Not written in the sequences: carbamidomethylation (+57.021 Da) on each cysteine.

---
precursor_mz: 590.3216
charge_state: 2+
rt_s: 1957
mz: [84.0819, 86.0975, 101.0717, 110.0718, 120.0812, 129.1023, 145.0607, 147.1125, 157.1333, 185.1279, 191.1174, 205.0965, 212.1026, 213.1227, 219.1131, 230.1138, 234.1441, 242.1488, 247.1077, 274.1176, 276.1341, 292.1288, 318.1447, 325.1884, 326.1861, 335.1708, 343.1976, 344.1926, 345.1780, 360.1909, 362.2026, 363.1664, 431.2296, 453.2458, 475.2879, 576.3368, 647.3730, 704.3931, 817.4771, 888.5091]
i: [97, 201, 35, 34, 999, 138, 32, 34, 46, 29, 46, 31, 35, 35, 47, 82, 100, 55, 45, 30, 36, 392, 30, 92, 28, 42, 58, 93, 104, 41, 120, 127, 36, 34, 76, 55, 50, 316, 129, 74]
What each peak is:
120.0812 → Imm-F
292.1288 → b3
704.3931 → y7
86.0975 → Imm-L/I
129.1023 → y1-H2O
817.4771 → y8
363.1664 → b4
362.2026 → y3
345.1780 → y3-NH3
234.1441 → y2
84.0819 → Imm-K-NH3
344.1926 → y3-H2O
325.1884 → int. TIQ-H2O
230.1138 → int. GAT
475.2879 → y4
888.5091 → y9
343.1976 → int. TIQ
576.3368 → y5
242.1488 → int. IQ
647.3730 → y6
219.1131 → int. FA
157.1333 → int. AL-CO
191.1174 → int. FA-CO
335.1708 → a4
276.1341 → int. GFA
101.0717 → Imm-Q
212.1026 → int. GAT-H2O
147.1125 → y1
145.0607 → b2
205.0965 → int. GF
274.1176 → b3-H2O
185.1279 → int. AL
Assignment: SGFALGATIQSK 0.99
Modifications: none; Chemical formula: C52H86N14O17; Precursor mass error: -0.8 ppm; Matched intensity: 93%; Bond coverage: 10 of 11

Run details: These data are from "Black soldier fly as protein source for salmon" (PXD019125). The sample material stems from Salmo salar. Protease for the digest: trypsin. Peptides were fragmented with HCD and the spectra were recorded on Q Exactive.